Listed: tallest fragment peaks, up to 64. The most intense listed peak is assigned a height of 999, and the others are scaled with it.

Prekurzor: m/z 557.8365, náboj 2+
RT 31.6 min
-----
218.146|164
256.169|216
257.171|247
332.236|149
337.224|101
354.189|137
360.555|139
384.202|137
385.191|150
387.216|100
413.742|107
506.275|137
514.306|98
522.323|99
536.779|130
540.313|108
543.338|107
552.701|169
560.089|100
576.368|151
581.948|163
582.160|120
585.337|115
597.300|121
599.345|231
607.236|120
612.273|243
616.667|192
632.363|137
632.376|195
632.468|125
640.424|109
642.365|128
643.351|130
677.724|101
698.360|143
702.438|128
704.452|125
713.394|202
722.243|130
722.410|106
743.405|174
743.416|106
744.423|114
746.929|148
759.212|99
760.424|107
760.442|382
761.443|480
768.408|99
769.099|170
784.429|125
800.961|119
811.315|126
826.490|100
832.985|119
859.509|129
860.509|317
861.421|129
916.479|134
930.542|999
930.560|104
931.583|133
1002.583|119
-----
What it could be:
- AIAVQGPFIKA - 0.99
Elemental formula: C53H87N13O13 | Mass error: +3.4 ppm | Intensity explained: 26% | Bonds covered: 8 of 10 | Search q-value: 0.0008 | Organism: Mus musculus | Neutral mass: 1113.658 Da | Order not fixed by the main ion series: P7-F8, K10-A11
Marked peaks:
mz,ion
218.146,y2
632.376,y6
760.442,y7
859.509,y8
930.542,y9
522.323,y10^2
256.169,b3
540.313,b6
784.429,b8
743.405,y7-17
337.224,b4-18

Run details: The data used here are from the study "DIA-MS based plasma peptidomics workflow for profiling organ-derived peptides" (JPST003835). The biological material was derived from Mus musculus. The experiment did not involve protease digestion of the sample. Spectra from timsTOF HT.